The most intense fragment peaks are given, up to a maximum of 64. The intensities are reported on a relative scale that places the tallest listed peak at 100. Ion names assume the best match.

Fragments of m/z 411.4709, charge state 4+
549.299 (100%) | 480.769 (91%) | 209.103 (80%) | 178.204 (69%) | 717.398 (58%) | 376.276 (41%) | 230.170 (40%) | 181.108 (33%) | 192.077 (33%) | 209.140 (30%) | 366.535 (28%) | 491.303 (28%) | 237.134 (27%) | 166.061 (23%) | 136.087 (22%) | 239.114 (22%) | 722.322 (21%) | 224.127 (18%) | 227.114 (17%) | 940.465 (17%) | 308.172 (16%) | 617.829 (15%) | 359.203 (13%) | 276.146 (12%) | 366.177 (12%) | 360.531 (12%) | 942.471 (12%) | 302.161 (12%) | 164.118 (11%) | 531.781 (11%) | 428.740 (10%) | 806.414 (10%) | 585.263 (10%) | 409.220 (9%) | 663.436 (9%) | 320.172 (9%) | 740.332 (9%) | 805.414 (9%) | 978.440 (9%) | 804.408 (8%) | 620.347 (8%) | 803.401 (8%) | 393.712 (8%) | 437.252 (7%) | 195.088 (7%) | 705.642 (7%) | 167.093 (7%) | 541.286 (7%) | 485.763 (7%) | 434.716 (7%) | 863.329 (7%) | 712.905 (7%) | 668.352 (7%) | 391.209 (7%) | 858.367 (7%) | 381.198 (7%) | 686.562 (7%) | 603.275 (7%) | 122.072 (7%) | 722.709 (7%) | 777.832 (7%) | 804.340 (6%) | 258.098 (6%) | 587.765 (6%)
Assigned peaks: y1 = 376.276, y2 = 491.303, y3 = 620.347, y4 = 717.398, y4^2 = 359.203, y5^2 = 437.252, y6^2 = 480.769, y7^2 = 549.299, y7^3 = 366.535, y8^2 = 617.829, y9^2 = 668.352, y11^4 = 393.712, b2 = 209.103, b3 = 308.172, b4 = 409.220, y3-NH3^2 = 302.161, y5-NH3^2 = 428.740, b4-H2O = 391.209, a2 = 181.108, int(HV-CO) = 209.140, int(HV) = 237.134, int(TH) = 239.114, int(HSR) = 381.198, cleaved tag = 230.170
Call: AHVTHHSRPEDK(+229.16) 99%
Mods: a TMT 6/10/11-plex tag on K12 | Monoisotopic mass: 1641.8538 Da | Mass error: +0.4 ppm | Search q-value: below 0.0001

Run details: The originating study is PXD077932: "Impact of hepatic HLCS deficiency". This one is from Mus musculus. Sample conditions: run type: fraction series; material: liver; genotype: Hlcs floxed; time: 24 h fasted; tmt mix: eGFP-injected control and iCre-injected Hlcs liver knockout; fraction: 15. The digest was prepared with trypsin. Acquired on Orbitrap Fusion Lumos with HCD.